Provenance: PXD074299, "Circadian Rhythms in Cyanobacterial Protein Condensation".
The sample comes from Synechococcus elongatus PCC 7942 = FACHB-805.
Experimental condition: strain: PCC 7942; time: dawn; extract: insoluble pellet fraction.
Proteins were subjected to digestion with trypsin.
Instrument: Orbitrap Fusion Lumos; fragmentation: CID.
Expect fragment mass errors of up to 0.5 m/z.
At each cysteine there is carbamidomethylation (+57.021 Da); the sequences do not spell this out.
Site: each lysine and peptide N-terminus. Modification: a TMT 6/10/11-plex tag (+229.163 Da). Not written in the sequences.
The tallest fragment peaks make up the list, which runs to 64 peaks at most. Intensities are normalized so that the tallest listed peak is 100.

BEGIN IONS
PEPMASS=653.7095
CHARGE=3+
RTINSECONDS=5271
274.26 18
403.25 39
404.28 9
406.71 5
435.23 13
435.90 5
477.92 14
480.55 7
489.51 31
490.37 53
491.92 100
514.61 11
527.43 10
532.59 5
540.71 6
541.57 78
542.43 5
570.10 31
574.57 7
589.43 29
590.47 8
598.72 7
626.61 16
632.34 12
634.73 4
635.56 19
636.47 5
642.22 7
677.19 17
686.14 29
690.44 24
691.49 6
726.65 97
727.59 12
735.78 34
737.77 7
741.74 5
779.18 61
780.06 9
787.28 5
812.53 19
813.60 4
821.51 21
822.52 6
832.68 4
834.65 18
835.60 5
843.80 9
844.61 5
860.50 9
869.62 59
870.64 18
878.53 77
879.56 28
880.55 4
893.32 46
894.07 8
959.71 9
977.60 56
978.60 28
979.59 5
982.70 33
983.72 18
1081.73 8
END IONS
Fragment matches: y2 +VR = 274.26 | y3 +E = 403.25 | y4 +S = 490.37 | y5 +V = 589.43 | y6 +T = 690.44 | y7 +M = 821.51 | y8 +G = 878.53 | y9 +V = 977.60 | y9^2 = 489.51 | y11^2 +GI = 574.57 | b3 +IAL = 527.43 | b6 +VN[Deamidated]A = 812.53 | b7 +G = 869.62 | b8 +I = 982.70 | b8^2 = 491.92 | b9 +V = 1081.73 | b9^2 = 541.57 | b10^2 +G = 570.10 | b11^2 +M = 635.56 | b12^2 +T = 686.14 | b13^2 +V = 735.78 | b14^2 +S = 779.18 | b15^2 +E = 843.80 | b16^2 +V = 893.32 | y8-18 = 860.50 | b9-18^2 = 532.59 | b12-18^2 = 677.19 | b13-18^2 = 726.65 | b15-18^2 = 834.65 | b4 or b11-18^2 = 626.61 | y3 M+1 = 404.28 | y5 M+1 = 590.47 | y6 M+1 = 691.49 | b6 M+1 = 813.60 | y7 M+1 = 822.52 | b7 M+1 = 870.64 | y8 M+1 = 879.56 | y9 M+1 = 978.60 | b8 M+1 = 983.72
Sequence: IALVN[Deamidated]AGIVGMTVSEVR [98%]
PTMs: deamidation on N5
Molecular formula: C83[13C]4H152N21[15N]O26S
Monoisotopic mass: 1958.1073 Da
Matched intensity: 87%
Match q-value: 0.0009
Order not shown by the fragments: I1-L3, V4-A6